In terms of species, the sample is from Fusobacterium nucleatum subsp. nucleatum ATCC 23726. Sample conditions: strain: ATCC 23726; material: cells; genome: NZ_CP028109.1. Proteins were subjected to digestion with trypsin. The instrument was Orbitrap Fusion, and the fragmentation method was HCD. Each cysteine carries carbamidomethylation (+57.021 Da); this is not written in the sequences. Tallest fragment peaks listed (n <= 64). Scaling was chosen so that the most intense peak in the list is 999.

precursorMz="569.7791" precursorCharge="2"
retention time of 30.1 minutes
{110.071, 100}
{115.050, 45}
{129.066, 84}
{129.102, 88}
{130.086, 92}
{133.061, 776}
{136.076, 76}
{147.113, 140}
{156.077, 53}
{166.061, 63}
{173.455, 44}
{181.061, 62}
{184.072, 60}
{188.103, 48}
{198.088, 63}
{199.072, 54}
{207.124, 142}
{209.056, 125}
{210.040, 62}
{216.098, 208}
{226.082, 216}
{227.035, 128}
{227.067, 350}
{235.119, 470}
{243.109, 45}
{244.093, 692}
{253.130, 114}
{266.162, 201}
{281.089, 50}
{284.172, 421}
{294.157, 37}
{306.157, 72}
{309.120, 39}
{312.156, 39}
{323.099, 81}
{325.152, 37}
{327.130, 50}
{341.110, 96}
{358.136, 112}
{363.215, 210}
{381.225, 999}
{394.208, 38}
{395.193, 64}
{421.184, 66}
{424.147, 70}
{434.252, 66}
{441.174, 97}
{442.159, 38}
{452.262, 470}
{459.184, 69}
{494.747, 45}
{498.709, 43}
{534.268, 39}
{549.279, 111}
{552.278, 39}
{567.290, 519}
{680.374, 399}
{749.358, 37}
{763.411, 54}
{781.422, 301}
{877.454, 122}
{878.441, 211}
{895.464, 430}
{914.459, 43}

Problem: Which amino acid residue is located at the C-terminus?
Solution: K, that is, lysine.

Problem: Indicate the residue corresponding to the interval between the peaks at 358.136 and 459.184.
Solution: That is a gap of 101.048, so it matches threonine (T) (residue mass 101.048).

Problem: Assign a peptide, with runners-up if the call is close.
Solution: DQNTLDAPHK
Confidence in the match: 0.99

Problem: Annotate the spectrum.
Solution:
imm H	110.071
y1-18	129.102
y1-17	130.086
y1	147.113
internal-PH-28	207.124
a2	216.098
b2-18	226.082
b2-17	227.067
internal-PH	235.119
internal-QN	243.109
b2	244.093
y2-18	266.162
y2	284.172
internal-APH	306.157
b3-17	341.110
b3	358.136
y3-18	363.215
y3	381.225
internal-DAPH	421.184
y4-18	434.252
b4-18	441.174
b4-17	442.159
y4	452.262
b4	459.184
y5-18	549.279
y5	567.290
y6	680.374
y7-18	763.411
y7	781.422
y8-18	877.454
y8-17	878.441
y8	895.464

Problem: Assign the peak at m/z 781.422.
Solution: That peak, m/z 781.422, is y7: the last 7 residues (TLDAPHK), charge 1+.

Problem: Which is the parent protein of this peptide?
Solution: Glyceraldehyde-3-phosphate dehydrogenase (gap, D5RAR0), residues 183 to 192.